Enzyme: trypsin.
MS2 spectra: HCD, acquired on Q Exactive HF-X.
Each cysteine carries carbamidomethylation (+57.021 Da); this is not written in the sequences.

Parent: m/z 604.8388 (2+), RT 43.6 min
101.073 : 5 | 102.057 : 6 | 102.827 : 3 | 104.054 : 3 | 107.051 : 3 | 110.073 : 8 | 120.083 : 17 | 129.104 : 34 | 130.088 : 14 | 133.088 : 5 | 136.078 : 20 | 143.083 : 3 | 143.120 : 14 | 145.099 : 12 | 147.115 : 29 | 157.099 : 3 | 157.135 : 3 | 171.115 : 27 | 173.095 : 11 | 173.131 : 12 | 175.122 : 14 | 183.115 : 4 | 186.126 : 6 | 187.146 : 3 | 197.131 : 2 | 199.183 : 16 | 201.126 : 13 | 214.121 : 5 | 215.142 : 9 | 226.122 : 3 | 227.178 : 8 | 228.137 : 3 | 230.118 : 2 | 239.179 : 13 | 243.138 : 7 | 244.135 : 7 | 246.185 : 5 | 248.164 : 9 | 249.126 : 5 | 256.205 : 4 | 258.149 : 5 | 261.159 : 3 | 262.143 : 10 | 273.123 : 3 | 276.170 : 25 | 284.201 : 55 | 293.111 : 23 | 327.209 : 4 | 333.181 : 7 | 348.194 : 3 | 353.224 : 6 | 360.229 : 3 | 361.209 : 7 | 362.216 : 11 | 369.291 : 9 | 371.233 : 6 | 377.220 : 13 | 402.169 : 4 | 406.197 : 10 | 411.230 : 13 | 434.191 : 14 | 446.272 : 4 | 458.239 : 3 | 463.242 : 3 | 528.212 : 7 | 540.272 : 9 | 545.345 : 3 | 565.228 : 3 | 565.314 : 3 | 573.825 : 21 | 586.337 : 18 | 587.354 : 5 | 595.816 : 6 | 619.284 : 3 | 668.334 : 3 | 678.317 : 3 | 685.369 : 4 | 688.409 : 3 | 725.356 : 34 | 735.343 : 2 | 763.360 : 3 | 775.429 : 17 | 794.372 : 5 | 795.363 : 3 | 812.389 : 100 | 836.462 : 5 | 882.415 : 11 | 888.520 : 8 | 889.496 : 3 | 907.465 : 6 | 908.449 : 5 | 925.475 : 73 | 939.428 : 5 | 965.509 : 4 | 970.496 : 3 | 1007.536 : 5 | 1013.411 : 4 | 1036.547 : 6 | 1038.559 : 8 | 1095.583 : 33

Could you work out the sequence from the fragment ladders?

The precursor ion at m/z 604.8388 carries charge 2+, so its neutral mass is 1207.663 Da.

Here is the y series, read from the C-terminus and starting from water plus a proton (19.018):
y1 147.115: +128.097 = K
y2 248.164: +101.049 = T
y3 411.230: +163.066 = Y
y4 540.272: +129.042 = E
y5 668.334: +128.062 = Q
y6 725.356: +57.022 = G
y7 812.389: +87.033 = S
y8 925.475: +113.086 = L/I
y9 1038.559: +113.084 = L/I
y10 1095.583: +57.024 = G
End of the y ladder to MH+: 113.09 = L/I

For the b series, read from the N-terminus and start from a proton (1.007):
b2 171.115: +170.108 = possibly A + V, or G + L/I (order not shown)
b3 284.201: +113.086 = L/I

The spectrum matches IGILSGQEYTK, whose calculated mass is 1207.645 Da. The masses do not tell L from I, so that choice is not read from the ladders.

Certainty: near certain, 99%
Peak labels:
y1: 147.115
y2: 248.164
y3: 411.230
y4: 540.272
y5: 668.334
y6: 725.356
y7: 812.389
y8: 925.475
y8++: 463.242
y9: 1038.559
y10: 1095.583
b2: 171.115
b3: 284.201
y1-H2O: 129.104
y1-NH3: 130.088
y7-H2O: 794.372
y7-NH3: 795.363
y8-H2O: 907.465
y8-NH3: 908.449
a2: 143.120
a3: 256.205
int. LS-CO: 173.131
int. LS-H2O: 183.115
int. IL-CO: 199.183
int. LS: 201.126
int. IL: 227.178
int. LSG: 258.149
int. SGQ: 273.123
int. GILS: 371.233
int. SGQE: 402.169
imm(Q): 101.073
imm(E): 102.057
imm(Y): 136.078